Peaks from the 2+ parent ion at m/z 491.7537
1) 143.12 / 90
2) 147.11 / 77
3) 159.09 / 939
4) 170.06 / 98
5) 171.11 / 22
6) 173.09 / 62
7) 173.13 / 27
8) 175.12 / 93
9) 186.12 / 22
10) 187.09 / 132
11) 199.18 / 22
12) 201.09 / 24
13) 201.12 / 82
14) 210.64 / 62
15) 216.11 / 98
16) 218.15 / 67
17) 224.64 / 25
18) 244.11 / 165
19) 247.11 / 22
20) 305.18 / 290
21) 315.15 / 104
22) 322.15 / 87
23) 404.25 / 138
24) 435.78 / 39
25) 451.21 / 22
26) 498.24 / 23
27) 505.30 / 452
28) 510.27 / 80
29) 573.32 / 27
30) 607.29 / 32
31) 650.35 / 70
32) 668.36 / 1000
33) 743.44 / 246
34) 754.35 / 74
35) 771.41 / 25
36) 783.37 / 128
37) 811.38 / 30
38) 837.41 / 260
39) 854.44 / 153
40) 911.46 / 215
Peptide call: AGWYTVSAK [very high]
Chemical formula: C46H67N11O13 | Mass error: +0.9 ppm | Matched intensity: 73% | Cleavages seen: 8 of 8 | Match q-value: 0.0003 | From protein: Palladin (PALLD, Q8WX93) | Observed mass: 981.493 Da | Specificity: one end was not made by the enzyme
Fragment assignments: 147.11 (y1) | 159.09 (Imm-W) | 201.12 (y2-NH3) | 216.11 (internal GW-CO) | 218.15 (y2) | 244.11 (internal GW) | 305.18 (y3) | 315.15 (b3) | 404.25 (y4) | 505.30 (y5) | 650.35 (y6-H2O) | 668.36 (y6) | 837.41 (y7-NH3) | 854.44 (y7) | 911.46 (y8)

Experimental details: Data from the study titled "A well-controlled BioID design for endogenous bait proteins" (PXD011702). The specimen is from Homo sapiens. Proteins were cut into peptides with trypsin. Spectra from Q Exactive. Fragments with a clear isotope pattern were recalculated as singly charged ions.